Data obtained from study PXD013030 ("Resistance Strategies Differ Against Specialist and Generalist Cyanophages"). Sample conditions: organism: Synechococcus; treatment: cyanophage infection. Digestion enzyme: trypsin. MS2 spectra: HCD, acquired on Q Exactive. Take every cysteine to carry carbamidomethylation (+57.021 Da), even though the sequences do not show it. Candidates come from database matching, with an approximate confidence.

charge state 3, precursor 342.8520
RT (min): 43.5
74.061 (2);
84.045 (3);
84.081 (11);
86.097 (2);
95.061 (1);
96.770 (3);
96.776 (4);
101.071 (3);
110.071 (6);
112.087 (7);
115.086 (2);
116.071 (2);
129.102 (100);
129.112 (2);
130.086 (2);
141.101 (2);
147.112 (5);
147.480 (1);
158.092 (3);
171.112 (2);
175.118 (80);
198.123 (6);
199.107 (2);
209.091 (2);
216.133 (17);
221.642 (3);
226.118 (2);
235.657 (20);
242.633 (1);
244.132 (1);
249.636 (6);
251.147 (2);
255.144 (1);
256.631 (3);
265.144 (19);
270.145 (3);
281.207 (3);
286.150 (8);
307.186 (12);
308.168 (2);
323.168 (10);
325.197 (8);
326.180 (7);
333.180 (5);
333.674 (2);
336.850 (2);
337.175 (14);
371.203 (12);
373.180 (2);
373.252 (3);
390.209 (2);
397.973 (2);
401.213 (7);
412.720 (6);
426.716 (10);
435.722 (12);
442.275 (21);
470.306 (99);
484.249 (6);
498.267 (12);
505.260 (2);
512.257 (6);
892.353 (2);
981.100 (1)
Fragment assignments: 175.118 -> y_1 | 401.213 -> y_3 | 498.267 -> y_4 | 249.636 -> y_4^2 | 371.203 -> y_6^2 | 435.722 -> y_7^2 | 286.150 -> b_2 | 373.180 -> b_3 | 265.144 -> b_4^2 | 426.716 -> b_7^2 | 158.092 -> y_1-NH3 | 512.257 -> b_4-NH3 | 256.631 -> b_4-NH3^2 | 129.112 -> a_1 | 336.850 -> precursor-H2O^3 | 337.175 -> precursor-NH3^3 | 84.045 -> immonium E-H2O | 112.087 -> immonium R-NH3
Likeliest peptide: RESRPPER (0.99)
PTMs: none
Formula: C41H71N17O14
Mass error: -2.4 ppm
Cleavages seen: 6 of 7
Neutral mass: 1025.534 Da
Residues whose order the peaks leave open: P6-E7